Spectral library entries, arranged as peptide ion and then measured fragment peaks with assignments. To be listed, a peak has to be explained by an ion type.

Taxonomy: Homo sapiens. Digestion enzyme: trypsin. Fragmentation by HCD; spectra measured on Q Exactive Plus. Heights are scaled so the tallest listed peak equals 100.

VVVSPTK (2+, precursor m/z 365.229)
171.149  100 a2
345.213  75 y3
531.314  48 y5
432.245  38 y4
129.102  34 y1-18
199.144  27 b2
630.380  22 y6
147.113  19 y1
248.160  15 y2
327.202  13 y3-18
513.301  12 y5-18
130.087  10 y1-17
199.108  10 int. PT
414.235  6 y4-18
230.151  6 y2-18
Certainty: confident